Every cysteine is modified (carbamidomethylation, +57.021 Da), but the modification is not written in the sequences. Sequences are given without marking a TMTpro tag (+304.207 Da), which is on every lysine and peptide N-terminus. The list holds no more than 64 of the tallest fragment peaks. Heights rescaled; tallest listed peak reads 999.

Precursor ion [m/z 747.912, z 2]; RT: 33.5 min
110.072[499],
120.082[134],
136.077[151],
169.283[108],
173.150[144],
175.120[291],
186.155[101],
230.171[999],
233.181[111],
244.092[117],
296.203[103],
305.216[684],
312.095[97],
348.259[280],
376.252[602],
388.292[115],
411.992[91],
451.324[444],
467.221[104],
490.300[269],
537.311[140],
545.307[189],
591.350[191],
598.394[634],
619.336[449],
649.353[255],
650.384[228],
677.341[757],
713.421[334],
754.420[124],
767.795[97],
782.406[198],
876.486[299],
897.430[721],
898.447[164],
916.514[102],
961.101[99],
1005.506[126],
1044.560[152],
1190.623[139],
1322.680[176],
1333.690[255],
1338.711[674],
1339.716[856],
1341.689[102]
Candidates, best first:
1. ANEYDFK (confidence 0.99)
Share of listed intensity explained: 42%
Backbone bonds with an ion: 6 of 6
Organism: Mus musculus
Neutral mass: 1493.809 Da
Stretches of unproven order: none
Ions assigned: 451.324 [y1] | 598.394 [y2] | 713.421 [y3] | 876.486 [y4] | 376.252 [b1] | 490.300 [b2] | 619.336 [b3] | 782.406 [b4] | 897.430 [b5] | 348.259 [a1] | 591.350 [a3] | 120.082 [Imm-F] | 136.077 [Imm-Y] | 305.216 [cleaved tag]

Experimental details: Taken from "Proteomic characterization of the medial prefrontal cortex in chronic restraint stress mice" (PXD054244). The sample was taken from Mus musculus. Proteins were proteolysed with trypsin. MS instrument: Orbitrap Fusion Lumos.